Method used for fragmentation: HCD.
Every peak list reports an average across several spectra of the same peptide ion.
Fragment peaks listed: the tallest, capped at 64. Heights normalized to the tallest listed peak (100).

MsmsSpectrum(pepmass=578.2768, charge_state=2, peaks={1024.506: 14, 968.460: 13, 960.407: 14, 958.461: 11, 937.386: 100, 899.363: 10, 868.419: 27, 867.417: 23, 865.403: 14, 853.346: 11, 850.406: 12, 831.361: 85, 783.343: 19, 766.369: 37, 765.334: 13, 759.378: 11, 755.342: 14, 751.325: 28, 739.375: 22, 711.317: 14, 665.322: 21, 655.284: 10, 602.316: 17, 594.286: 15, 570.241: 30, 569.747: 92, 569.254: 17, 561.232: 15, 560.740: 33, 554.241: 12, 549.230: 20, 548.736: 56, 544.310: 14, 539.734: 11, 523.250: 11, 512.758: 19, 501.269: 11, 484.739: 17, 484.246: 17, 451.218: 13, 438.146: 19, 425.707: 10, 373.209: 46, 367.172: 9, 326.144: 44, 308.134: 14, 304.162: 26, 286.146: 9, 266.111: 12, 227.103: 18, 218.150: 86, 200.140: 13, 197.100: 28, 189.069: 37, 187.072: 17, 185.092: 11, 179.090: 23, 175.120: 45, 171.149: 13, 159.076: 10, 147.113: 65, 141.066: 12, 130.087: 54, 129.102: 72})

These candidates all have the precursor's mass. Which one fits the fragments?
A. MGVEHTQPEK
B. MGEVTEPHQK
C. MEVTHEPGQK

Best fit: A
b and y ions with a match: 13 for A, 6 for B and 3 for C.

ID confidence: confident, 99%
Assignments:
129.102 y1-H2O
130.087 y1-NH3
147.113 y1
189.069 b2
367.172 internal HTQ
373.209 y3
425.707 y7-H2O++
484.246 y8++
484.739 y8++ M+1
501.269 y4
512.758 y9++
554.241 b5
602.316 y5
655.284 b6
739.375 y6
755.342 a7
765.334 b7-H2O
783.343 b7
850.406 y7-H2O
868.419 y7
1024.506 y9